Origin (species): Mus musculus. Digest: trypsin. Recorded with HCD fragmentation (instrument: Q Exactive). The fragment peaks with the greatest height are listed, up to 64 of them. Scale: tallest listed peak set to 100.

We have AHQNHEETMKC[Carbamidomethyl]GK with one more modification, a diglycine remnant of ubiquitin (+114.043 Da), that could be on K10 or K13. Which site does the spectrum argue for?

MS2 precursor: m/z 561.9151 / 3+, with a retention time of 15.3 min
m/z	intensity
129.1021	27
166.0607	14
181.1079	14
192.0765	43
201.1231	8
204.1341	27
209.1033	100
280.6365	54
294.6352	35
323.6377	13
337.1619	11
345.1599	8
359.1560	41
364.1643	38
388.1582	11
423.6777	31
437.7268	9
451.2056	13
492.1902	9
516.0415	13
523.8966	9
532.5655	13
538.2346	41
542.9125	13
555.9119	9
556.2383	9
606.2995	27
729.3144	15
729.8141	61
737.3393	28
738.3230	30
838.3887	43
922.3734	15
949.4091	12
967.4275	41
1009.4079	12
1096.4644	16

Supporting ion data: y2 at 204.1341 and y3 at 364.1643. Fit: K10, not K13. The modification is assigned to K10: AHQNHEETMK[GG]C[Carbamidomethyl]GK.

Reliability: 0.99
Fragment matches: y1-H2O 129.1021, a2 181.1079, y2 204.1341, b2 209.1033, b5 2+ 294.6352, b3 337.1619, b6 2+ 359.1560, y3 364.1643, b7 2+ 423.6777, b4 451.2056, y12 3+ 538.2346, precursor-H2O 3+ 555.9119, precursor-NH3 3+ 556.2383, y4 606.2995, y11-H2O 2+ 729.3144, y11-NH3 2+ 729.8141, y5 737.3393, y11 2+ 738.3230, y6 838.3887, y7 967.4275, y8 1096.4644